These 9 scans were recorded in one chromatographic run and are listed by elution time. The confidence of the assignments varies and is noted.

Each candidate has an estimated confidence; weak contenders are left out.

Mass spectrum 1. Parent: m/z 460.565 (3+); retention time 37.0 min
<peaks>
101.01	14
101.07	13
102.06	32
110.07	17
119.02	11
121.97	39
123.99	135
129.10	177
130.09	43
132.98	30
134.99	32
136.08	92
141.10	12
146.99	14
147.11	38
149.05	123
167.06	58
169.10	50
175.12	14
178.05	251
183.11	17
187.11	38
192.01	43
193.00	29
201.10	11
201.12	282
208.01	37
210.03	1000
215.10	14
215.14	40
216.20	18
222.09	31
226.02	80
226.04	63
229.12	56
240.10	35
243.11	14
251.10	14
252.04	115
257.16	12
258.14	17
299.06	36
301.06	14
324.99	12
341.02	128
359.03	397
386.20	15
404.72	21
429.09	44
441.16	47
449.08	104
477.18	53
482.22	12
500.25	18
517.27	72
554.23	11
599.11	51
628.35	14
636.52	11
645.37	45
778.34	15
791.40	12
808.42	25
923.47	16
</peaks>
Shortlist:
1. VDLEDYKNQQK, good, 90%
Peak annotations:
<peaks>
101.01	14 "?"
101.07	13 "imm(Q)"
102.06	32 "imm(E)"
110.07	17 "?"
119.02	11 "?"
121.97	39 "?"
123.99	135 "?"
129.10	177 "y1-H2O"
130.09	43 "y1-NH3"
132.98	30 "?"
134.99	32 "?"
136.08	92 "imm(Y)"
141.10	12 "?"
146.99	14 "?"
147.11	38 "y1"
149.05	123 "?"
167.06	58 "?"
169.10	50 "?"
175.12	14 "?"
178.05	251 "?"
183.11	17 "?"
187.11	38 "a2"
192.01	43 "?"
193.00	29 "?"
201.10	11 "?"
201.12	282 "?"
208.01	37 "?"
210.03	1000 "?"
215.10	14 "b2"
215.14	40 "?"
216.20	18 "?"
222.09	31 "?"
226.02	80 "?"
226.04	63 "?"
229.12	56 "?"
240.10	35 "?"
243.11	14 "?"
251.10	14 "?"
252.04	115 "?"
257.16	12 "y2-H2O"
258.14	17 "y2-NH3"
299.06	36 "?"
301.06	14 "?"
324.99	12 "?"
341.02	128 "?"
359.03	397 "?"
386.20	15 "y3-NH3"
404.72	21 "y6++"
429.09	44 "?"
441.16	47 "?"
449.08	104 "?"
477.18	53 "?"
482.22	12 "?"
500.25	18 "y4-NH3"
517.27	72 "y4"
554.23	11 "?"
599.11	51 "?"
628.35	14 "y5-NH3"
636.52	11 "?"
645.37	45 "y5"
778.34	15 "?"
791.40	12 "y6-NH3"
808.42	25 "y6"
923.47	16 "y7"
</peaks>

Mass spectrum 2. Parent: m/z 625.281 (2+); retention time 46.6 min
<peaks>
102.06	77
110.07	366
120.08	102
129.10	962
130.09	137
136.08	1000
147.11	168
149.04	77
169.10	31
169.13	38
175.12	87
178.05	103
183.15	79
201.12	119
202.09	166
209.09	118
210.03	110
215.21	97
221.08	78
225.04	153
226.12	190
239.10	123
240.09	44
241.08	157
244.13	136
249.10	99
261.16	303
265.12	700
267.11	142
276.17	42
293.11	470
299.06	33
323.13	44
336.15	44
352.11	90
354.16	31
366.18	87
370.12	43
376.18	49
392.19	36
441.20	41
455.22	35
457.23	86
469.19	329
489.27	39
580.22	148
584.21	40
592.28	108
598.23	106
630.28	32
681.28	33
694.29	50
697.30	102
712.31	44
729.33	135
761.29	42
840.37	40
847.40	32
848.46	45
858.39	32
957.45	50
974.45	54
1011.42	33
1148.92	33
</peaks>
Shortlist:
1. YEVEHCLDNK, good, 90%
Peak annotations:
<peaks>
102.06	77 "imm(E)"
110.07	366 "imm(H)"
120.08	102 "?"
129.10	962 "y1-H2O"
130.09	137 "y1-NH3"
136.08	1000 "imm(Y)"
147.11	168 "y1"
149.04	77 "?"
169.10	31 "?"
169.13	38 "?"
175.12	87 "?"
178.05	103 "?"
183.15	79 "?"
201.12	119 "?"
202.09	166 "?"
209.09	118 "?"
210.03	110 "?"
215.21	97 "?"
221.08	78 "?"
225.04	153 "?"
226.12	190 "?"
239.10	123 "?"
240.09	44 "?"
241.08	157 "HC internal"
244.13	136 "y2-NH3"
249.10	99 "EH-H2O internal"
261.16	303 "y2"
265.12	700 "a2"
267.11	142 "EH internal"
276.17	42 "?"
293.11	470 "b2"
299.06	33 "?"
323.13	44 "?"
336.15	44 "?"
352.11	90 "EHC-H2O internal"
354.16	31 "HCL internal"
366.18	87 "VEH internal"
370.12	43 "EHC internal"
376.18	49 "y3"
392.19	36 "b3"
441.20	41 "?"
455.22	35 "?"
457.23	86 "?"
469.19	329 "VEHC internal"
489.27	39 "y4"
580.22	148 "?"
584.21	40 "?"
592.28	108 "y5"
598.23	106 "?"
630.28	32 "?"
681.28	33 "?"
694.29	50 "?"
697.30	102 "?"
712.31	44 "y6-NH3"
729.33	135 "y6"
761.29	42 "b6"
840.37	40 "y7-H2O"
847.40	32 "?"
848.46	45 "?"
858.39	32 "y7"
957.45	50 "y8"
974.45	54 "?"
1011.42	33 "?"
1148.92	33 "?"
</peaks>

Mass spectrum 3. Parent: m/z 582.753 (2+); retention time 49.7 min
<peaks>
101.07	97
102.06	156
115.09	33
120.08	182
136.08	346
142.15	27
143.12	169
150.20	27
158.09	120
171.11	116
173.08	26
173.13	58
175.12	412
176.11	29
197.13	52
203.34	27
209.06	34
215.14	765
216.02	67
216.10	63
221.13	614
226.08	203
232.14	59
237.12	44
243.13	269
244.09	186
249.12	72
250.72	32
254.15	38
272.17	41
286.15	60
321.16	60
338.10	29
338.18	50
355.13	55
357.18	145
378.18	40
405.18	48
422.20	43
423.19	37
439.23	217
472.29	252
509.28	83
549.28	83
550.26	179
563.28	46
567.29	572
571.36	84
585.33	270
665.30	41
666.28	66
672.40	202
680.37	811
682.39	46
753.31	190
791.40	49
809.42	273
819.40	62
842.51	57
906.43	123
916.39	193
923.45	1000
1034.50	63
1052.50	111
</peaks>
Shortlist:
1. TFYSCTTEGR, good, 90%
Peak annotations:
<peaks>
101.07	97 "?"
102.06	156 "imm(E)"
115.09	33 "?"
120.08	182 "imm(F)"
136.08	346 "imm(Y)"
142.15	27 "?"
143.12	169 "?"
150.20	27 "?"
158.09	120 "y1-NH3"
171.11	116 "?"
173.08	26 "?"
173.13	58 "?"
175.12	412 "y1"
176.11	29 "?"
197.13	52 "?"
203.34	27 "?"
209.06	34 "?"
215.14	765 "?"
216.02	67 "?"
216.10	63 "?"
221.13	614 "a2"
226.08	203 "?"
232.14	59 "y2"
237.12	44 "?"
243.13	269 "?"
244.09	186 "?"
249.12	72 "b2"
250.72	32 "?"
254.15	38 "?"
272.17	41 "?"
286.15	60 "?"
321.16	60 "?"
338.10	29 "?"
338.18	50 "?"
355.13	55 "?"
357.18	145 "?"
378.18	40 "?"
405.18	48 "?"
422.20	43 "?"
423.19	37 "?"
439.23	217 "?"
472.29	252 "?"
509.28	83 "?"
549.28	83 "?"
550.26	179 "?"
563.28	46 "y5"
567.29	572 "?"
571.36	84 "?"
585.33	270 "?"
665.30	41 "?"
666.28	66 "?"
672.40	202 "?"
680.37	811 "?"
682.39	46 "?"
753.31	190 "y7"
791.40	49 "?"
809.42	273 "?"
819.40	62 "?"
842.51	57 "?"
906.43	123 "?"
916.39	193 "y8"
923.45	1000 "?"
1034.50	63 "?"
1052.50	111 "?"
</peaks>

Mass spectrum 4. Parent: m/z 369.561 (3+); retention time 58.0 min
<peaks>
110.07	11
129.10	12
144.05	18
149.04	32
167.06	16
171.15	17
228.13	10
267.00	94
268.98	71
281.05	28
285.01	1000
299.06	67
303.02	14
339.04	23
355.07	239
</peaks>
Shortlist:
1. AALPIGSRPPK, tentative, 60%
Peak annotations:
<peaks>
110.07	11 "?"
129.10	12 "y1-H2O"
144.05	18 "?"
149.04	32 "?"
167.06	16 "?"
171.15	17 "?"
228.13	10 "?"
267.00	94 "?"
268.98	71 "?"
281.05	28 "?"
285.01	1000 "?"
299.06	67 "?"
303.02	14 "?"
339.04	23 "?"
355.07	239 "?"
</peaks>

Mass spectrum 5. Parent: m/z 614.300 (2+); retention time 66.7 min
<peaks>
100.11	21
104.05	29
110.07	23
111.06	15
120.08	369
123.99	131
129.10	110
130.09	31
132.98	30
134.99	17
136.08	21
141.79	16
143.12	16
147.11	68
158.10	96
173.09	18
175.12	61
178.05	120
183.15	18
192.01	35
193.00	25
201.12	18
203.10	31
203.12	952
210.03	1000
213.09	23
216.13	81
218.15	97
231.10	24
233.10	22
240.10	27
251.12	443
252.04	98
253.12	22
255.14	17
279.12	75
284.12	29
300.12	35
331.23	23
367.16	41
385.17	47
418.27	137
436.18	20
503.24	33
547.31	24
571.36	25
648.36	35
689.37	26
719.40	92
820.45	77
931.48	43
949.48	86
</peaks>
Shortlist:
1. FMETATESLAK, firm, 99%
Peak annotations:
<peaks>
100.11	21 "?"
104.05	29 "imm(M)"
110.07	23 "?"
111.06	15 "?"
120.08	369 "imm(F)"
123.99	131 "?"
129.10	110 "y1-H2O"
130.09	31 "y1-NH3"
132.98	30 "?"
134.99	17 "?"
136.08	21 "?"
141.79	16 "?"
143.12	16 "?"
147.11	68 "y1"
158.10	96 "?"
173.09	18 "?"
175.12	61 "?"
178.05	120 "?"
183.15	18 "?"
192.01	35 "?"
193.00	25 "?"
201.12	18 "y2-NH3"
203.10	31 "?"
203.12	952 "?"
210.03	1000 "?"
213.09	23 "?"
216.13	81 "?"
218.15	97 "y2"
231.10	24 "?"
233.10	22 "?"
240.10	27 "?"
251.12	443 "a2"
252.04	98 "?"
253.12	22 "?"
255.14	17 "?"
279.12	75 "b2"
284.12	29 "?"
300.12	35 "?"
331.23	23 "y3"
367.16	41 "?"
385.17	47 "?"
418.27	137 "y4"
436.18	20 "?"
503.24	33 "?"
547.31	24 "y5"
571.36	25 "?"
648.36	35 "y6"
689.37	26 "?"
719.40	92 "y7"
820.45	77 "y8"
931.48	43 "y9-H2O"
949.48	86 "y9"
</peaks>

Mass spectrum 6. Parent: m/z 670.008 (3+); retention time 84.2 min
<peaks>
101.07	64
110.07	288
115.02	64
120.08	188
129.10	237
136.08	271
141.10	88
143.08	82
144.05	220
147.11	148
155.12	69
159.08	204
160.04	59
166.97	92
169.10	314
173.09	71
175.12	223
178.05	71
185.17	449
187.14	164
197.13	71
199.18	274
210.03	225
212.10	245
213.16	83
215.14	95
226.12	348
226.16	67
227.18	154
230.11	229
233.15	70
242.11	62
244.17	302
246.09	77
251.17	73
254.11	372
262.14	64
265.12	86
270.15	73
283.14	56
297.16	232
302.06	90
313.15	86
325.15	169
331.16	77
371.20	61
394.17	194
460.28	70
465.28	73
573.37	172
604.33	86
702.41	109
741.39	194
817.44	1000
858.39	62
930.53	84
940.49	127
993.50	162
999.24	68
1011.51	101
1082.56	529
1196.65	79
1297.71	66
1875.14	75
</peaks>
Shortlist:
1. (-17.03)-QAAASATQTIAAAQHATSTPK, good, 90%
Peak annotations:
<peaks>
101.07	64 "imm(Q)"
110.07	288 "imm(H)"
115.02	64 "?"
120.08	188 "?"
129.10	237 "y1-H2O"
136.08	271 "?"
141.10	88 "?"
143.08	82 "?"
144.05	220 "?"
147.11	148 "y1"
155.12	69 "?"
159.08	204 "?"
160.04	59 "?"
166.97	92 "?"
169.10	314 "?"
173.09	71 "?"
175.12	223 "?"
178.05	71 "?"
185.17	449 "?"
187.14	164 "?"
197.13	71 "?"
199.18	274 "?"
210.03	225 "?"
212.10	245 "AAS-H2O internal"
213.16	83 "?"
215.14	95 "?"
226.12	348 "a3"
226.16	67 "y2-H2O"
227.18	154 "?"
230.11	229 "AAS internal"
233.15	70 "?"
242.11	62 "?"
244.17	302 "y2"
246.09	77 "?"
251.17	73 "?"
254.11	372 "b3"
262.14	64 "?"
265.12	86 "?"
270.15	73 "?"
283.14	56 "?"
297.16	232 "a4"
302.06	90 "?"
313.15	86 "TQT-H2O internal"
325.15	169 "b4"
331.16	77 "TQT internal"
371.20	61 "y7++"
394.17	194 "b5-H2O"
460.28	70 "?"
465.28	73 "?"
573.37	172 "?"
604.33	86 "y6"
702.41	109 "?"
741.39	194 "y7"
817.44	1000 "?"
858.39	62 "?"
930.53	84 "?"
940.49	127 "y9"
993.50	162 "y10-H2O"
999.24	68 "?"
1011.51	101 "y10"
1082.56	529 "y11"
1196.65	79 "?"
1297.71	66 "?"
1875.14	75 "?"
</peaks>

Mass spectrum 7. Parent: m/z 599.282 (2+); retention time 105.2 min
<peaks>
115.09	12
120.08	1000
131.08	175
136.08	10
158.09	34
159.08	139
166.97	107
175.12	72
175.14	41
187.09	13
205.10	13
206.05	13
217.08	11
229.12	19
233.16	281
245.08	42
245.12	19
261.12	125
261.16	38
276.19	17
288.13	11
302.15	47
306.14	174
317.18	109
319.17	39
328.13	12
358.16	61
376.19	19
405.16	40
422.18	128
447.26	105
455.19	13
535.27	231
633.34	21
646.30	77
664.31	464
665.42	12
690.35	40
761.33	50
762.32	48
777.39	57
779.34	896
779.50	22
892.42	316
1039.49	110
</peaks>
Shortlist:
1. SAFIDELCGSR, good, 90%
Peak annotations:
<peaks>
115.09	12 "?"
120.08	1000 "imm(F)"
131.08	175 "a2"
136.08	10 "?"
158.09	34 "y1-NH3"
159.08	139 "b2"
166.97	107 "?"
175.12	72 "y1"
175.14	41 "?"
187.09	13 "?"
205.10	13 "?"
206.05	13 "?"
217.08	11 "DE-CO internal"
229.12	19 "ID internal"
233.16	281 "FI-CO internal"
245.08	42 "DE internal"
245.12	19 "y2-NH3"
261.12	125 "?"
261.16	38 "FI internal"
276.19	17 "?"
288.13	11 "?"
302.15	47 "y3-NH3"
306.14	174 "b3"
317.18	109 "?"
319.17	39 "y3"
328.13	12 "?"
358.16	61 "IDE internal"
376.19	19 "FID internal"
405.16	40 "y4-NH3"
422.18	128 "y4"
447.26	105 "?"
455.19	13 "?"
535.27	231 "y5"
633.34	21 "?"
646.30	77 "y6-H2O"
664.31	464 "y6"
665.42	12 "?"
690.35	40 "?"
761.33	50 "y7-H2O"
762.32	48 "?"
777.39	57 "?"
779.34	896 "y7"
779.50	22 "?"
892.42	316 "y8"
1039.49	110 "y9"
</peaks>

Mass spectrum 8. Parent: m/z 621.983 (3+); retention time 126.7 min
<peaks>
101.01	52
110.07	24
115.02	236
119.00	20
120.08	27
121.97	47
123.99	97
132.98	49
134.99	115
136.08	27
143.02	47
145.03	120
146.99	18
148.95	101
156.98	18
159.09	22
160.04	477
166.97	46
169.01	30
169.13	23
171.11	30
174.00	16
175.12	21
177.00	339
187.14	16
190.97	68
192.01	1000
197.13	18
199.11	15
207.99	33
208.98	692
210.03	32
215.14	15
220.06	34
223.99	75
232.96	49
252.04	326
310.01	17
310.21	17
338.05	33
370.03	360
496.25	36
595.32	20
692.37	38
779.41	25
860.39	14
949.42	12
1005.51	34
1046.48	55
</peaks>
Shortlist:
1. ITIM(+15.99)WTPPESPVTGYR, good, 85%
Peak annotations:
<peaks>
101.01	52 "?"
110.07	24 "?"
115.02	236 "?"
119.00	20 "?"
120.08	27 "?"
121.97	47 "?"
123.99	97 "?"
132.98	49 "?"
134.99	115 "?"
136.08	27 "imm(Y)"
143.02	47 "?"
145.03	120 "?"
146.99	18 "?"
148.95	101 "?"
156.98	18 "?"
159.09	22 "imm(W)"
160.04	477 "?"
166.97	46 "?"
169.01	30 "?"
169.13	23 "?"
171.11	30 "?"
174.00	16 "?"
175.12	21 "y1"
177.00	339 "?"
187.14	16 "a2"
190.97	68 "?"
192.01	1000 "?"
197.13	18 "b2-H2O"
199.11	15 "?"
207.99	33 "?"
208.98	692 "?"
210.03	32 "?"
215.14	15 "b2"
220.06	34 "?"
223.99	75 "?"
232.96	49 "?"
252.04	326 "?"
310.01	17 "?"
310.21	17 "b3-H2O"
338.05	33 "?"
370.03	360 "?"
496.25	36 "y4"
595.32	20 "y5"
692.37	38 "y6"
779.41	25 "y7"
860.39	14 "?"
949.42	12 "?"
1005.51	34 "y9"
1046.48	55 "?"
</peaks>

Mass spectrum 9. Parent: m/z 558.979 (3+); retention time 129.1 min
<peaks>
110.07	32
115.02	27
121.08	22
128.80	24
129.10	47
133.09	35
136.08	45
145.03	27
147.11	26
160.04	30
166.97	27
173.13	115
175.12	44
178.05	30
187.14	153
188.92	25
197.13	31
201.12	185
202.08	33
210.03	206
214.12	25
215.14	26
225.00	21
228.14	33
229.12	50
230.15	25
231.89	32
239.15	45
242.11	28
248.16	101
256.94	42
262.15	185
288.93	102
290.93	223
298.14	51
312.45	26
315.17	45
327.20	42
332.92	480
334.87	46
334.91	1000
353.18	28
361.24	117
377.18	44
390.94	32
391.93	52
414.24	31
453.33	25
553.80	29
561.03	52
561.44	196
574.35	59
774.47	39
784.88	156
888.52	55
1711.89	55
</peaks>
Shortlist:
1. VESLTSAVNSLNVLTK, good, 90%
Peak annotations:
<peaks>
110.07	32 "?"
115.02	27 "?"
121.08	22 "?"
128.80	24 "?"
129.10	47 "y1-H2O"
133.09	35 "?"
136.08	45 "?"
145.03	27 "?"
147.11	26 "y1"
160.04	30 "?"
166.97	27 "?"
173.13	115 "?"
175.12	44 "?"
178.05	30 "?"
187.14	153 "?"
188.92	25 "?"
197.13	31 "?"
201.12	185 "a2"
202.08	33 "?"
210.03	206 "?"
214.12	25 "?"
215.14	26 "?"
225.00	21 "?"
228.14	33 "?"
229.12	50 "b2"
230.15	25 "y2-H2O"
231.89	32 "?"
239.15	45 "?"
242.11	28 "?"
248.16	101 "y2"
256.94	42 "?"
262.15	185 "?"
288.93	102 "?"
290.93	223 "?"
298.14	51 "b3-H2O"
312.45	26 "?"
315.17	45 "?"
327.20	42 "?"
332.92	480 "?"
334.87	46 "?"
334.91	1000 "?"
353.18	28 "?"
361.24	117 "y3"
377.18	44 "?"
390.94	32 "?"
391.93	52 "?"
414.24	31 "?"
453.33	25 "?"
553.80	29 "?"
561.03	52 "?"
561.44	196 "?"
574.35	59 "y5"
774.47	39 "y7"
784.88	156 "?"
888.52	55 "y8"
1711.89	55 "?"
</peaks>

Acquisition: Digestion: trypsin. Spectra were acquired on Q Exactive HF.